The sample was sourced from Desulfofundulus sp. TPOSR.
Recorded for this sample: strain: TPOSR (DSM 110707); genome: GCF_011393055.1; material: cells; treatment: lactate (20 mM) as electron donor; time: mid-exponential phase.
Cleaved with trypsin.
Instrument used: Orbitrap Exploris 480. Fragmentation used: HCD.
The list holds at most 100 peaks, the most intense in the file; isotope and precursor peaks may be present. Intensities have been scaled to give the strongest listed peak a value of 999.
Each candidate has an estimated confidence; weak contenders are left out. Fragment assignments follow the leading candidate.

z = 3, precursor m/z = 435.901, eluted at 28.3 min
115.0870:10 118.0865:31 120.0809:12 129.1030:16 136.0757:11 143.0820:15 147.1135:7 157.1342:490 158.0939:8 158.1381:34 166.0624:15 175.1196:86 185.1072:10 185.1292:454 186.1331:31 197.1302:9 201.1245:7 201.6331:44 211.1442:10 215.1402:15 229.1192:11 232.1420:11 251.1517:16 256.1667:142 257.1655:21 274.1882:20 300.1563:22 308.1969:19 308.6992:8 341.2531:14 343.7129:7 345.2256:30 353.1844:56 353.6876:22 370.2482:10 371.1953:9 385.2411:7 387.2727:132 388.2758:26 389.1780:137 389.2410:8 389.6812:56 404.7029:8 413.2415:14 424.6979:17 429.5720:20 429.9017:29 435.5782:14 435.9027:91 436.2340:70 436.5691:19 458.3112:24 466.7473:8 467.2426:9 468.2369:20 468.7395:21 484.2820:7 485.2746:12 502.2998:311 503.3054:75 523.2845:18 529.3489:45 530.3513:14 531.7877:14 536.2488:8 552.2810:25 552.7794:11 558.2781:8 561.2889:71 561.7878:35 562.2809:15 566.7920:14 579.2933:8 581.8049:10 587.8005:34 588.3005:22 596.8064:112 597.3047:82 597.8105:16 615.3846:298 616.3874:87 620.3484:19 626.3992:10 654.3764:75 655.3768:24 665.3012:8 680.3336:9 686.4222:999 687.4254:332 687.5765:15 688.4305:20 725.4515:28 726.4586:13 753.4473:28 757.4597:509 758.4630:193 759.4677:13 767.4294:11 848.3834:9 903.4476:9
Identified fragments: 157.1342 is a2, 158.0939 is y1-NH3, 158.1381 is a2 13C, 175.1196 is y1, 185.1292 is b2, 186.1331 is b2 13C, 232.1420 is y2, 345.2256 is y3, 429.9017 is precursor-H2O+++, 435.9027 is precursor+++, 436.2340 is precursor+++ 13C, 436.5691 is precursor+++ 13C2, 458.3112 is y4, 468.2369 is y9++, 468.7395 is y9++ 13C, 529.3489 is y5, 530.3513 is y5 13C, 552.2810 is y11-H2O++, 552.7794 is y11-H2O++ 13C, 561.2889 is y11++, 561.7878 is y11++ 13C, 587.8005 is y12-H2O++, 588.3005 is y12-H2O++ 13C, 596.8064 is y12++, 597.3047 is y12++ 13C, 597.8105 is y12++ 13C2, 665.3012 is y6-NH3, 848.3834 is b9
Hits:
1. IASVPVGDALIGR plus a calcium ion in place of two protons (+37.947 Da), site not determined, probability 90%